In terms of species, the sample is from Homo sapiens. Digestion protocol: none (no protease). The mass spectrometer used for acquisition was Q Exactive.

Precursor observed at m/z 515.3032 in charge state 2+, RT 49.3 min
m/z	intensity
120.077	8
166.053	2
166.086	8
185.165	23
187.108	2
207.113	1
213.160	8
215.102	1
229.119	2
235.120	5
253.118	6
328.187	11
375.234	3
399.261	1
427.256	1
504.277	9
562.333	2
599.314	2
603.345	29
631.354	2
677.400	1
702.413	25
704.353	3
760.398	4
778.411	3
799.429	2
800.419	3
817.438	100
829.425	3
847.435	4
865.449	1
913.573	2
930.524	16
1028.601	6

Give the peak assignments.
mz,ion
375.234,y3
504.277,y4
603.345,y5
702.413,y6
817.438,y7
930.524,y8
213.160,b2
328.187,b3
427.256,b4
799.429,y7-H2O
800.419,y7-NH3
185.165,a2
399.261,a4
187.108,int DV-CO
215.102,int DV
229.119,int LD

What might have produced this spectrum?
{"VLDVVERSL": "very strong"}

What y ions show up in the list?
y3, y4, y5, y6, y7 and y8.

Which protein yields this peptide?
Ectonucleoside triphosphate diphosphohydrolase 1 (ENTPD1, P49961), residues 148 to 156.

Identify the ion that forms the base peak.
m/z: 817.438 | Ion: y7 | Description: the last 7 residues (DVVERSL), charge 1+

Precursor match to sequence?
The expected m/z is 515.3006, making the error +5.1 ppm.